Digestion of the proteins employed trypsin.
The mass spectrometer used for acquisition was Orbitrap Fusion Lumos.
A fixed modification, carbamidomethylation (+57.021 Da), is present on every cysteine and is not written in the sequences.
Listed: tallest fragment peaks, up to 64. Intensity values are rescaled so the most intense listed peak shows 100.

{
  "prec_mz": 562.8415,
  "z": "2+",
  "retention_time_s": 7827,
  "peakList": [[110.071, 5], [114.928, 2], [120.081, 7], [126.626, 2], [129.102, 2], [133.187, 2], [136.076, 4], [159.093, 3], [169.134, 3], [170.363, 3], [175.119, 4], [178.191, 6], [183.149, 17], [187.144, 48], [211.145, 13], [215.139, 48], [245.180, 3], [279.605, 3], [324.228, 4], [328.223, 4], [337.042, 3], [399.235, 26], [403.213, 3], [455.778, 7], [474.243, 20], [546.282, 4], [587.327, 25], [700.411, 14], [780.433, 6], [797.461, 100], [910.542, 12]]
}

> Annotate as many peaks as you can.
175.119 -> y1; 474.243 -> y4; 587.327 -> y5; 700.411 -> y6; 797.461 -> y7; 399.235 -> y7^2+; 910.542 -> y8; 455.778 -> y8^2+; 215.139 -> b2; 328.223 -> b3; 780.433 -> y7-NH3; 187.144 -> a2; 183.149 -> int LP-CO; 211.145 -> int LP; 324.228 -> int LLP

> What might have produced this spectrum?
TLLPLLANNR
Conf.: 0.99

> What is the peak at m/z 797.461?
m/z 797.461 is labelled y7, which refers to the last 7 residues (PLLANNR), charge 1+.